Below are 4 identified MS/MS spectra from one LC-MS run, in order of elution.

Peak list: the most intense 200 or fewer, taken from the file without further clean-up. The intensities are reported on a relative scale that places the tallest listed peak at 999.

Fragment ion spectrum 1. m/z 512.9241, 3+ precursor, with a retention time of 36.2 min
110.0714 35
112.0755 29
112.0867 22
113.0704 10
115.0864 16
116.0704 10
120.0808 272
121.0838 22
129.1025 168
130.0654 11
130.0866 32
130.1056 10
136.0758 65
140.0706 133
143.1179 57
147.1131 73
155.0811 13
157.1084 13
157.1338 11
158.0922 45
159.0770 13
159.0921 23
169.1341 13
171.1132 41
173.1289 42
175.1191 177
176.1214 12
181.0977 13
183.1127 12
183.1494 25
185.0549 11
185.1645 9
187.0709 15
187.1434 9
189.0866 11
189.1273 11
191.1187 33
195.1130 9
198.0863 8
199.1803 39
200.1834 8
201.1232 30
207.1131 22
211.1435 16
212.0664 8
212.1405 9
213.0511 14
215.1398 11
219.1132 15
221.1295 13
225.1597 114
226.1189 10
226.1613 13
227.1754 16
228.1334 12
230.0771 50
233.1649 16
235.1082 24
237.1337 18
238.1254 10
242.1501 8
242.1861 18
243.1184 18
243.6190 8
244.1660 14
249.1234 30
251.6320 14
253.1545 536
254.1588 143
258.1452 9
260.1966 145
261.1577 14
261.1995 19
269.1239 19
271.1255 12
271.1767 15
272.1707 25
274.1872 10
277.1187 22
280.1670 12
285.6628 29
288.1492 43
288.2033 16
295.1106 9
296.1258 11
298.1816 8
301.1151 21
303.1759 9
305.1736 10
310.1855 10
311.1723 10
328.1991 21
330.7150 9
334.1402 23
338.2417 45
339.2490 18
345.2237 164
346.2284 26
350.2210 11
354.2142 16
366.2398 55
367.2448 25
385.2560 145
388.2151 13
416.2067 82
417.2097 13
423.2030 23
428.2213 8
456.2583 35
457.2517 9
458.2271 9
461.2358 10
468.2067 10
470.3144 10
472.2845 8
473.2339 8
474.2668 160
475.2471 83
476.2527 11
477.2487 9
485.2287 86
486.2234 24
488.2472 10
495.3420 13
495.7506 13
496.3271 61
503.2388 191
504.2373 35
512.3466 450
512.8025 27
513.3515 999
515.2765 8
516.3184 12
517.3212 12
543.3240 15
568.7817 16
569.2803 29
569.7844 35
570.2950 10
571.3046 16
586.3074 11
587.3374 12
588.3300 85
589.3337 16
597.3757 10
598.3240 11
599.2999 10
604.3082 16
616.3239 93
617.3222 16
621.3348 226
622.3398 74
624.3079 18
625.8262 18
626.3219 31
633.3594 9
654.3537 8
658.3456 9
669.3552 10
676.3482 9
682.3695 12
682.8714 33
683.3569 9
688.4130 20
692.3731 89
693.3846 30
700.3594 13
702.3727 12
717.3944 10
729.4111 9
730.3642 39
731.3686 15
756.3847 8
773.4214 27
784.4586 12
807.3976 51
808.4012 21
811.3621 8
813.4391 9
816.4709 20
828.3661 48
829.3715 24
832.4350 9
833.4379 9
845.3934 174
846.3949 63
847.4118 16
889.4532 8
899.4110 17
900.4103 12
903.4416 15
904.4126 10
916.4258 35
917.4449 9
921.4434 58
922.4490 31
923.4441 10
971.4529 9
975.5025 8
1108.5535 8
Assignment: RMQSINDAFEGLR
Confidence: very strong, 99%
Peak annotations: 112.0867 [R-NH3 immonium], 120.0808 [F immonium], 121.0838 [F immonium 13C], 143.1179 [internal GL-CO], 157.1084 [y(1)-H2O], 158.0922 [y(1)-NH3], 159.0770 [internal DA-CO], 171.1132 [internal GL], 173.1289 [internal SI-CO], 175.1191 [y(1)], 176.1214 [y(1) 13C], 183.1127 [internal SI-H2O], 187.0709 [internal DA], 191.1187 [internal AF-CO], 201.1232 [internal SI], 219.1132 [internal AF], 228.1334 [internal IN], 230.0771 [internal ND], 243.1184 [b(4)-H2O++], 243.6190 [b(4)-H2O++ 13C], 249.1234 [internal FE-CO], 271.1255 [b(2)-NH3], 271.1767 [y(2)-NH3], 277.1187 [internal FE], 288.1492 [b(2)], 288.2033 [y(2)], 301.1151 [internal NDA], 311.1723 [y(5)++], 328.1991 [y(3)-NH3], 334.1402 [internal DAF], 345.2237 [y(3)], 346.2284 [y(3) 13C], 388.2151 [a(3)], 416.2067 [b(3)], 417.2097 [y(11)+++], 423.2030 [b(7)++], 456.2583 [y(4)-H2O], 474.2668 [y(4)], 475.2471 [a(4)], 476.2527 [a(4) 13C], 485.2287 [b(4)-H2O], 503.2388 [b(4)], 504.2373 [b(4) 13C], 588.3300 [a(5)], 589.3337 [a(5) 13C], 599.2999 [b(5)-NH3], 604.3082 [y(5)-NH3], 616.3239 [b(5)], 617.3222 [b(5) 13C], 621.3348 [y(5)], 622.3398 [y(5) 13C], 692.3731 [y(6)], 702.3727 [a(6)], 730.3642 [b(6)], 731.3686 [b(6) 13C], 807.3976 [y(7)], 808.4012 [y(7) 13C], 828.3661 [b(7)-NH3], 829.3715 [b(7)-NH3 13C], 845.3934 [b(7)], 846.3949 [b(7) 13C], 899.4110 [b(8)-NH3], 900.4103 [b(8)-NH3 13C], 904.4126 [y(8)-NH3], 916.4258 [b(8)], 921.4434 [y(8)], 922.4490 [y(8) 13C], 923.4441 [y(8) 13C2]

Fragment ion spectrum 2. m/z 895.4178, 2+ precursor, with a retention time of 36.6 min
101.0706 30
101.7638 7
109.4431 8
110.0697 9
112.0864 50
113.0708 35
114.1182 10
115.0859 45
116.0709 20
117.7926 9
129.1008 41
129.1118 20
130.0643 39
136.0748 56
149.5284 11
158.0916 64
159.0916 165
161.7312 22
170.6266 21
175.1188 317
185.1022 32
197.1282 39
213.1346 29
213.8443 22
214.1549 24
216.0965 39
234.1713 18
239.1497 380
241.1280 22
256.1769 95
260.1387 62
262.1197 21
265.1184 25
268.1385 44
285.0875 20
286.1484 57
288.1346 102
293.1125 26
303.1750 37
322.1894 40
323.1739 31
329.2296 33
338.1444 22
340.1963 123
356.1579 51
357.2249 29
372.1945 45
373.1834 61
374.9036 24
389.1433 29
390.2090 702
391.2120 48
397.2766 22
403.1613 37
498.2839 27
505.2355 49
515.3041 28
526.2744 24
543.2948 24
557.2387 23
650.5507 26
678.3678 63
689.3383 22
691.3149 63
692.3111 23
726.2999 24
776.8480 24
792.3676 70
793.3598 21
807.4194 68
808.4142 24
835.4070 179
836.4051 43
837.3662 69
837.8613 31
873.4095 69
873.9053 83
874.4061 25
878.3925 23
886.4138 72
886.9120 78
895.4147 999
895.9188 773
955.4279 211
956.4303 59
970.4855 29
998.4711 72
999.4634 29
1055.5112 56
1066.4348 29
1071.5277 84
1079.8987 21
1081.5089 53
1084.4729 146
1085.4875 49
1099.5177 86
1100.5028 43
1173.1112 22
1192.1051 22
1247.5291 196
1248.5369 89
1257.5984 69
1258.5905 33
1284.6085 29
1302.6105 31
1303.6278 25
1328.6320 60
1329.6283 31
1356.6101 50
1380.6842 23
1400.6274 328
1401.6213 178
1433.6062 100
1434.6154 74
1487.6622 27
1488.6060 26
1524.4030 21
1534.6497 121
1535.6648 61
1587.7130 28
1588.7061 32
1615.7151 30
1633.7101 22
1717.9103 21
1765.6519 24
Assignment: VRTWYEYTWDSQR
Confidence: very strong, 99%
Peak annotations: 101.0706 [Q immonium], 112.0864 [R-NH3 immonium], 129.1118 [R immonium], 136.0748 [Y immonium], 158.0916 [y(1)-NH3], 159.0916 [W immonium], 175.1188 [y(1)], 216.0965 [internal SQ], 239.1497 [b(2)-NH3], 256.1769 [b(2)], 260.1387 [internal TW-CO], 265.1184 [internal YT], 286.1484 [y(2)-NH3], 288.1346 [internal TW], 293.1125 [internal YE], 303.1750 [y(2)], 329.2296 [a(3)], 340.1963 [b(3)-NH3], 357.2249 [b(3)], 372.1945 [y(3)-H2O], 373.1834 [y(3)-NH3], 389.1433 [internal WDS], 390.2090 [y(3)], 391.2120 [y(3) 13C], 403.1613 [internal TWD], 505.2355 [y(4)], 526.2744 [b(4)-NH3], 689.3383 [b(5)-NH3], 691.3149 [y(5)], 792.3676 [y(6)], 835.4070 [b(6)], 836.4051 [b(6) 13C], 837.3662 [y(12)-NH3++], 837.8613 [y(12)-NH3++ 13C], 886.4138 [parent-H2O++], 886.9120 [parent-H2O++ 13C], 895.4147 [parent++], 895.9188 [parent++ 13C], 955.4279 [y(7)], 956.4303 [y(7) 13C], 998.4711 [b(7)], 1071.5277 [a(8)], 1081.5089 [b(8)-H2O], 1084.4729 [y(8)], 1099.5177 [b(8)], 1247.5291 [y(9)], 1248.5369 [y(9) 13C], 1400.6274 [b(10)], 1401.6213 [b(10) 13C], 1433.6062 [y(10)], 1434.6154 [y(10) 13C], 1487.6622 [b(11)], 1534.6497 [y(11)], 1535.6648 [y(11) 13C], 1587.7130 [a(12)], 1588.7061 [a(12) 13C], 1615.7151 [b(12)]

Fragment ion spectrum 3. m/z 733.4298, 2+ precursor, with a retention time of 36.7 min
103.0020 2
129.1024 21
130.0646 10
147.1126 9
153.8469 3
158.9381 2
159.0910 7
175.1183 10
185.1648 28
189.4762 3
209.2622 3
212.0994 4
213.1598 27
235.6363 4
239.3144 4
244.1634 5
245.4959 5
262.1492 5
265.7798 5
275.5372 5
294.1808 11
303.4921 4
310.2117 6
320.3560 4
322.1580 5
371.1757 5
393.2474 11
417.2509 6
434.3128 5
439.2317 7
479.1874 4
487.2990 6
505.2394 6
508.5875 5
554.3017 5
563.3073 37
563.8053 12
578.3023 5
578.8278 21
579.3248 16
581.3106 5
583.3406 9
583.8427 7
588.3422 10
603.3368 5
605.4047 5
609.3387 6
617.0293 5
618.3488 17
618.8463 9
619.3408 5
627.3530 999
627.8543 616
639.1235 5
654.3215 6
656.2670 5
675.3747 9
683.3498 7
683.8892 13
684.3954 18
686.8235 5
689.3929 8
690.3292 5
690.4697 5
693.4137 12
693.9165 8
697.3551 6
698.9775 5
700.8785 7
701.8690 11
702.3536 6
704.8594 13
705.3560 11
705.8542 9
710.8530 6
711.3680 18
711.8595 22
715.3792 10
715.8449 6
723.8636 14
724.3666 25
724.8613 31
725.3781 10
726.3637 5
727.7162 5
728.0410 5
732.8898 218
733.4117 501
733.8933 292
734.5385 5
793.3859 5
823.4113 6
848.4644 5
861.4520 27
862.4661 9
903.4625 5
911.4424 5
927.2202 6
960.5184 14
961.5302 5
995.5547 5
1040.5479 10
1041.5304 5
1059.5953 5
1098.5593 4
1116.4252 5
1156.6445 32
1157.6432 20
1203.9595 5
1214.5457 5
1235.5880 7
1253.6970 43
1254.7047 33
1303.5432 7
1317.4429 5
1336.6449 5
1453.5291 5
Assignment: VLPPVVWSTPSRK
Confidence: very strong, 99%
Peak annotations: 129.1024 [y(1)-H2O], 147.1126 [y(1)], 159.0910 [W immonium], 185.1648 [a(2)], 213.1598 [b(2)], 294.1808 [internal PPV], 310.2117 [b(3)], 393.2474 [internal PPVV], 487.2990 [y(4)], 578.8278 [y(10)++], 579.3248 [internal PPVVW], 588.3422 [y(5)], 605.4047 [b(6)], 618.3488 [y(11)-H2O++], 618.8463 [y(11)-H2O++ 13C], 627.3530 [y(11)++], 627.8543 [y(11)++ 13C], 675.3747 [y(6)], 683.8892 [y(12)++], 684.3954 [y(12)++ 13C], 861.4520 [y(7)], 960.5184 [y(8)], 961.5302 [y(8) 13C], 1059.5953 [y(9)], 1156.6445 [y(10)], 1157.6432 [y(10) 13C], 1253.6970 [y(11)], 1254.7047 [y(11) 13C]

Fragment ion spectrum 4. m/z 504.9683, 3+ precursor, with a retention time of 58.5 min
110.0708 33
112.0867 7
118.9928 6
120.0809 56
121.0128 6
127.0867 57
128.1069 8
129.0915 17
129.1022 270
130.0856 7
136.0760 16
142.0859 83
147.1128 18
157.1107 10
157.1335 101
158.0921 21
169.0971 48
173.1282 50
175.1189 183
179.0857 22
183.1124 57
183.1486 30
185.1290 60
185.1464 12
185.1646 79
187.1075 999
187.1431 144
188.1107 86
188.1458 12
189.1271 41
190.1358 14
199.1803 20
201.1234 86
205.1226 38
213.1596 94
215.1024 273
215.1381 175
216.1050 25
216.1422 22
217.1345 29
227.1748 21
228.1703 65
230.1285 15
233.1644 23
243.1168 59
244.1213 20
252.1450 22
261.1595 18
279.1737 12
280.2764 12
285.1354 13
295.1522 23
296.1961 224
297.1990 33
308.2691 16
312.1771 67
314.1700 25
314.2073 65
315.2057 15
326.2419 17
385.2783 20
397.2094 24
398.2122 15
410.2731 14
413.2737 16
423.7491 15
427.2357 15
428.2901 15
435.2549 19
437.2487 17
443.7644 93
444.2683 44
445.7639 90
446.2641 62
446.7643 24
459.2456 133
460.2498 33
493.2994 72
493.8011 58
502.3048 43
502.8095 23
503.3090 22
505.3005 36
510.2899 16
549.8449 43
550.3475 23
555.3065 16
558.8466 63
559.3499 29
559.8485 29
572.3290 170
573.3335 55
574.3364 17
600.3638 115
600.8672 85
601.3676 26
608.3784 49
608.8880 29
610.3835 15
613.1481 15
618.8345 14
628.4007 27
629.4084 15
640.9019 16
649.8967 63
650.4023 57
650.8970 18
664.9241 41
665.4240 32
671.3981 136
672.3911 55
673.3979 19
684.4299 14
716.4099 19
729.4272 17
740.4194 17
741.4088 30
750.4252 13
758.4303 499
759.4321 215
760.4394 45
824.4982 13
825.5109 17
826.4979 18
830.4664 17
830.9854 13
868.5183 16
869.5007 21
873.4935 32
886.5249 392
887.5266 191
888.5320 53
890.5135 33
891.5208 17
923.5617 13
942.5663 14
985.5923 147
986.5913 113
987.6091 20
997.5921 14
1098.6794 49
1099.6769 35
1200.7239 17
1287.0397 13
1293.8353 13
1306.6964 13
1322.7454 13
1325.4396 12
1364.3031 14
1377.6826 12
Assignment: DVVTLVKSVLFHR
Confidence: very strong, 99%
Peak annotations: 110.0708 [H immonium], 112.0867 [R-NH3 immonium], 120.0809 [F immonium], 158.0921 [y(1)-NH3], 173.1282 [internal VT-CO], 175.1189 [y(1)], 183.1124 [internal VT-H2O], 185.1646 [internal LV-CO], 187.1075 [a(2)], 187.1431 [internal TL-CO], 188.1107 [a(2) 13C], 188.1458 [internal TL-CO 13C], 201.1234 [internal VT], 213.1596 [internal LV], 215.1024 [b(2)], 215.1381 [internal TL], 216.1050 [b(2) 13C], 216.1422 [internal TL 13C], 228.1703 [internal VK], 230.1285 [y(3)++], 233.1644 [internal LF-CO], 261.1595 [internal LF], 285.1354 [internal FH], 295.1522 [y(2)-NH3], 296.1961 [internal VTL-H2O], 297.1990 [internal VTL-H2O 13C], 312.1771 [y(2)], 314.1700 [b(3)], 314.2073 [internal VTL], 397.2094 [b(4)-H2O], 413.2737 [internal VVTL], 435.2549 [y(7)-NH3++], 443.7644 [y(7)++], 444.2683 [y(7)++ 13C], 459.2456 [y(3)], 460.2498 [y(3) 13C], 493.2994 [y(8)++], 493.8011 [y(8)++ 13C], 510.2899 [b(5)-H2O], 549.8449 [y(9)++], 550.3475 [y(9)++ 13C], 555.3065 [y(4)-NH3], 572.3290 [y(4)], 573.3335 [y(4) 13C], 574.3364 [y(4) 13C2], 600.3638 [y(10)++], 600.8672 [y(10)++ 13C], 601.3676 [y(10)++ 13C2], 649.8967 [y(11)++], 650.4023 [y(11)++ 13C], 671.3981 [y(5)], 740.4194 [y(6)-H2O], 741.4088 [y(6)-NH3], 758.4303 [y(6)], 759.4321 [y(6) 13C], 760.4394 [y(6) 13C2], 868.5183 [y(7)-H2O], 869.5007 [y(7)-NH3], 886.5249 [y(7)], 887.5266 [y(7) 13C], 888.5320 [y(7) 13C2], 923.5617 [b(9)-H2O], 985.5923 [y(8)], 986.5913 [y(8) 13C], 1098.6794 [y(9)], 1099.6769 [y(9) 13C]

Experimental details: Conditions of this sample: run type: standard. Fragmentation mode: HCD. Source: synthetic peptides.